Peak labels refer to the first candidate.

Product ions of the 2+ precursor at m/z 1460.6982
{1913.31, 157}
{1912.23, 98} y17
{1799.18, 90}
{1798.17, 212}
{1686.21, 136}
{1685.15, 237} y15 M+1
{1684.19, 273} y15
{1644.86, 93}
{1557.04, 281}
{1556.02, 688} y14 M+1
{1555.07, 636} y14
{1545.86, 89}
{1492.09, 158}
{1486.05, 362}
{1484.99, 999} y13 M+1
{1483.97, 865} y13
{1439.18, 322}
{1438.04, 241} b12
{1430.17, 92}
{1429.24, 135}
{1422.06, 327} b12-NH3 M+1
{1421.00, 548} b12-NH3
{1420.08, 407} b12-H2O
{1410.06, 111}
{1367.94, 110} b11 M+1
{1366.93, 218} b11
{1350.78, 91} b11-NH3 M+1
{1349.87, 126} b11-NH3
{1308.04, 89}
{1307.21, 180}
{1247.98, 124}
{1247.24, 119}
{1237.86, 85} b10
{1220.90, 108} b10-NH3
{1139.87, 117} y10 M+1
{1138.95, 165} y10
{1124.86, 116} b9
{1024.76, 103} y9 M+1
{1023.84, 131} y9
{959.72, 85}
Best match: WVLVNSFYDLEAPTFDFM[Oxidation]ASELGPR
P(correct): 0.90
Modified residues: oxidation on M18
Error: +1.0 ppm
Intensity explained: 70%
Bond coverage: 7 of 24
Observed mass: 2919.382 Da

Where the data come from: In terms of species, the sample is from Selaginella moellendorffii. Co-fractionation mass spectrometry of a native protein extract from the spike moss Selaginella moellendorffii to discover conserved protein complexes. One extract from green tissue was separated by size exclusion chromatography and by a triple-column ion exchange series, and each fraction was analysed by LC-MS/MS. Sample details: run type: fraction series; material: green tissue; extract: native protein extract, size exclusion chromatography; fraction: SEC fraction 23. Proteins were subjected to digestion with trypsin. MS/MS acquired on Orbitrap Fusion Lumos. MS2 resolution: low (0.5 m/z tolerance).